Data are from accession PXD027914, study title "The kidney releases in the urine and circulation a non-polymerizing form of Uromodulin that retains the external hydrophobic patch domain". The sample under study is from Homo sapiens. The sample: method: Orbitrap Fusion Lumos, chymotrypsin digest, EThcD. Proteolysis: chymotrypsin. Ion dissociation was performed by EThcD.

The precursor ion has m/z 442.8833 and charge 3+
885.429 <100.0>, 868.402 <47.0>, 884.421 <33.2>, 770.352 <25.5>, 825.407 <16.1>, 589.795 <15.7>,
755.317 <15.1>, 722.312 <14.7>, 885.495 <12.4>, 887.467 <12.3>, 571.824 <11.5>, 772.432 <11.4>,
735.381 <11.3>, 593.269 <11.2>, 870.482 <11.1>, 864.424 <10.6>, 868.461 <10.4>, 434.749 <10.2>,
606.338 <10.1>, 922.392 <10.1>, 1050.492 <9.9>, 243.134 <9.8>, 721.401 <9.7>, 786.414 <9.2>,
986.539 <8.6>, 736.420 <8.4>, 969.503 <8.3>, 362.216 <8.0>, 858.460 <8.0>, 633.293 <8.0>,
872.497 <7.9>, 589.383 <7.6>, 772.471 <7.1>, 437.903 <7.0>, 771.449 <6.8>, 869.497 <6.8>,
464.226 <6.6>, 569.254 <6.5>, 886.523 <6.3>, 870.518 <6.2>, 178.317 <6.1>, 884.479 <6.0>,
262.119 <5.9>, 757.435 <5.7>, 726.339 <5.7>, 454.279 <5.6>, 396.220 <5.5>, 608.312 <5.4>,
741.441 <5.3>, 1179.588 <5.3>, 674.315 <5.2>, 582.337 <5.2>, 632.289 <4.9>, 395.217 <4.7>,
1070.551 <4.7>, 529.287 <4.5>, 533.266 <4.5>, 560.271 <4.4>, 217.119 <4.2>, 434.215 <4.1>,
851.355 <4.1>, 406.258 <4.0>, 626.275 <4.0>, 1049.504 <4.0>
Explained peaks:
mz,ion
533.266,y_9²⁺
406.258,z_3 +KKF
606.338,z_5 +EA
735.381,z_6 +E
864.424,z_7 +E
1049.504,z_9 +AN
262.119,b_2 +NF
464.226,c_4
593.269,c_5 +E
722.312,c_6 +E
851.355,c_7 +E
922.392,c_8 +A
1050.492,c_9 +K
589.795,c_10²⁺ +K
Top hit: NFANEEEAKKF
Reliability: firm
Close rivals: none
Precursor mass error: +2.2 ppm; Matched intensity: 18%; Bonds covered: 8 of 10; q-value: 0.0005; Species: Homo sapiens; Precursor neutral mass: 1325.628 Da; Residues the ladder does not order: N1-F2, A3-N4